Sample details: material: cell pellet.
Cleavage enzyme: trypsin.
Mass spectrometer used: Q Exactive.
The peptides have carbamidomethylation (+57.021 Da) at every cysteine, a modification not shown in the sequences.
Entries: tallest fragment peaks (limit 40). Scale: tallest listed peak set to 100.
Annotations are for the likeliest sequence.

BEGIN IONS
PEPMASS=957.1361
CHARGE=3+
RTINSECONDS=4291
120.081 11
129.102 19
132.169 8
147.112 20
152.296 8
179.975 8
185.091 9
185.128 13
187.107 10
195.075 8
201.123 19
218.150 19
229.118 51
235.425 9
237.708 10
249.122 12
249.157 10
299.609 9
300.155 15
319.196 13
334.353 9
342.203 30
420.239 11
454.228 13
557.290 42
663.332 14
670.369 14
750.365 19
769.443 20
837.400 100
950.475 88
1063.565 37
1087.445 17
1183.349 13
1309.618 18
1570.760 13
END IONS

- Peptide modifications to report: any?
  No modifications to list.

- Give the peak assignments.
  y8 837.400, y9 950.475, b2 229.118, b6 557.290, y10 1063.565, b3 342.203, b8 769.443, y1 147.112, y7 750.365, y1-H2O 129.102, a2 201.123, y2 218.150, int DLA 300.155, y6 663.332, b7 670.369, y3 319.196, int LA 185.128, y4 420.239, int VS 187.107

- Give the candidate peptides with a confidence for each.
  IDLASGLVSVETSDSSNMLISSENTTAK
Match probability: 99%
Could also be: n/a